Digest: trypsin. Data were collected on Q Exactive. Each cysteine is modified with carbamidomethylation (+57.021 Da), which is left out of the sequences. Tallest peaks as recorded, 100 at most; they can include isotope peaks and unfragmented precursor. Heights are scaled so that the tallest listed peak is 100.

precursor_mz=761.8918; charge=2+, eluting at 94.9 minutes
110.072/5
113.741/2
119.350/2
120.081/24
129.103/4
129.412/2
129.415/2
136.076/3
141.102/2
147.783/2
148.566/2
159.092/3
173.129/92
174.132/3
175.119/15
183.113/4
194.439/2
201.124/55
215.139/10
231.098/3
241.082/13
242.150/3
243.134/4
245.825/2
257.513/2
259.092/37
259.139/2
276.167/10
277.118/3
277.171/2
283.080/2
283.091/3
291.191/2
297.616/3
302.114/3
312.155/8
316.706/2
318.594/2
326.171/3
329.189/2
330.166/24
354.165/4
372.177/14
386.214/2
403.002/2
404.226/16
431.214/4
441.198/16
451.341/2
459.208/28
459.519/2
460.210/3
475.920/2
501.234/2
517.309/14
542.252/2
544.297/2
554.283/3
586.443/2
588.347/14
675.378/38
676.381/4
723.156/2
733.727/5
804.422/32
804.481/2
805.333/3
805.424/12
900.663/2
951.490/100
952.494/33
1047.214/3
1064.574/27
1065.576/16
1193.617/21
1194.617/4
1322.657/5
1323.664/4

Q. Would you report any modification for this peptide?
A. The answer is no.

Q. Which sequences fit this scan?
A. SLEEIFESAIQTR [near certain]

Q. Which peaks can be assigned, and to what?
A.
mz,ion
175.119,y1
276.167,y2
404.226,y3
517.309,y4
588.347,y5
675.378,y6
804.422,y7
951.490,y8
1064.574,y9
1193.617,y10
1322.657,y11
201.124,b2
330.166,b3
459.208,b4
259.139,y2-NH3
386.214,y3-H2O
329.189,y6-H2O²⁺
183.113,b2-H2O
312.155,b3-H2O
441.198,b4-H2O
554.283,b5-H2O
173.129,a2
431.214,a4
215.139,internal LE-CO
231.098,internal EE-CO
241.082,internal EE-H2O
242.150,internal IQ
243.134,internal LE
259.092,internal EE
277.118,internal FE
354.165,internal LEE-H2O
372.177,internal LEE
120.081,imm. F
174.132,a2+i
277.171,y2+i
460.210,b4+i
676.381,y6+i
805.424,y7+i
952.494,y8+i
1065.576,y9+i
1194.617,y10+i
1323.664,y11+i